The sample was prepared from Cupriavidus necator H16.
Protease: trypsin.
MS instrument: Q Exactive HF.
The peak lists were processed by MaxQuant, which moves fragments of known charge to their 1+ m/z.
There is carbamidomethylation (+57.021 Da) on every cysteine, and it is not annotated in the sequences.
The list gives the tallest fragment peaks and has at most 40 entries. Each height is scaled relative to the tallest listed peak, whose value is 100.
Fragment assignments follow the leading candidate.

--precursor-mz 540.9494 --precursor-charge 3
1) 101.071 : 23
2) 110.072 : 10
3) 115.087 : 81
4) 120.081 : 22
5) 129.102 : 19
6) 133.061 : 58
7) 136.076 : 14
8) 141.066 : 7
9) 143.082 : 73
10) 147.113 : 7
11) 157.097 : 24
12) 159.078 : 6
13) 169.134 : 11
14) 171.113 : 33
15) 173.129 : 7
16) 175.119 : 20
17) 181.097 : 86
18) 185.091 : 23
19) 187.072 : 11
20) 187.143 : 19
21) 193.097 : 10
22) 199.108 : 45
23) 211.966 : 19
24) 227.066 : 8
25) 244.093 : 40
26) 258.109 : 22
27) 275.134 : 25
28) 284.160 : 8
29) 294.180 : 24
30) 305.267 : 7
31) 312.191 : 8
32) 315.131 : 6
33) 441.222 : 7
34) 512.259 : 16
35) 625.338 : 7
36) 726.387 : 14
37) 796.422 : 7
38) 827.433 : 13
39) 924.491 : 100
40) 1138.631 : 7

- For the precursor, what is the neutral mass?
  In daltons, 1619.826, from (m/z − 1.00728) × 3.

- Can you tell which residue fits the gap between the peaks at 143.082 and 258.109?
  Here the gap is 115.027, a match for aspartate (D) with its residue mass of 115.027.

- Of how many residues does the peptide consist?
  Residue count: 15.

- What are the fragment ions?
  [(101.07, "immonium Q"), (110.07, "immonium H"), (115.09, "a2"), (143.08, "b2"), (175.12, "y1"), (258.11, "b3"), (294.18, "internal-PTL-H2O"), (312.19, "internal-PTL"), (315.13, "internal-ADQ"), (441.22, "y3"), (512.26, "y4"), (625.34, "y5"), (726.39, "y6"), (827.43, "y7"), (924.49, "y8"), (1138.63, "y10")]

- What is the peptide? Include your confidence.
  #1 AADQPTLPTTIAHER: secure, 99%